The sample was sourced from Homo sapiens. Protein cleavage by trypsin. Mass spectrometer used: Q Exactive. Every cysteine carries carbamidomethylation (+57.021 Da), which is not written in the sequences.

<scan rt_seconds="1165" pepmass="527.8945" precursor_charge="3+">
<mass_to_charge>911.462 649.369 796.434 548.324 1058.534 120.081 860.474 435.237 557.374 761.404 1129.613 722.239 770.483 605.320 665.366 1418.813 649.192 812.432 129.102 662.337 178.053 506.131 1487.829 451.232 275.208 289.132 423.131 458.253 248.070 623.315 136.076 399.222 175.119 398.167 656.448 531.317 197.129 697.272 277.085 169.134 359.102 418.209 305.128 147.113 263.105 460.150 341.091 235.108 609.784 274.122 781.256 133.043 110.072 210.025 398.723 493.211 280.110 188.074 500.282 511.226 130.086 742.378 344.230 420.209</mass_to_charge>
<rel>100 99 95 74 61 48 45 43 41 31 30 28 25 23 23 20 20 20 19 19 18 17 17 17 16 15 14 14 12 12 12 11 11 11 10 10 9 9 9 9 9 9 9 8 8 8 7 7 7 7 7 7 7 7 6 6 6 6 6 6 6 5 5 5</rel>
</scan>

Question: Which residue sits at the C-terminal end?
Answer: Lysine, written K.

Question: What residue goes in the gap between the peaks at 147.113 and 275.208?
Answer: Observed 128.095, residue mass 128.095, matched to lysine (K).

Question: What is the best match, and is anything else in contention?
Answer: M[Oxidation]ESCFDFTLCKK (0.99)

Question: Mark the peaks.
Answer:
* 120.081 = Imm-F
* 129.102 = y1-18
* 130.086 = y1-17
* 133.043 = Imm-C(cam)
* 147.113 = y1
* 235.108 = int. FD-28
* 248.070 = int. SC
* 263.105 = int. FD
* 274.122 = int. LC
* 275.208 = y2
* 277.085 = b2
* 289.132 = int. CK
* 398.723 = y6(2+)
* 418.209 = y3-17
* 423.131 = int. CFD
* 435.237 = y3
* 460.150 = b4-64
* 506.131 = b4-18
* 548.324 = y4
* 609.784 = y9(2+)
* 649.369 = y5
* 722.239 = b6-64
* 796.434 = y6
* 911.462 = y7
* 1058.534 = y8

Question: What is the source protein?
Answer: Exostosin-1 (EXT1, Q16394), residues 100 to 111.

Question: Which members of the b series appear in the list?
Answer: b2.

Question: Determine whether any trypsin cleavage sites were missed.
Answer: The enzyme failed to cut after K11, giving a count of 1.

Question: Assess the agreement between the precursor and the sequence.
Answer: The calculated value is m/z 527.8964, and the resulting error is -3.6 ppm.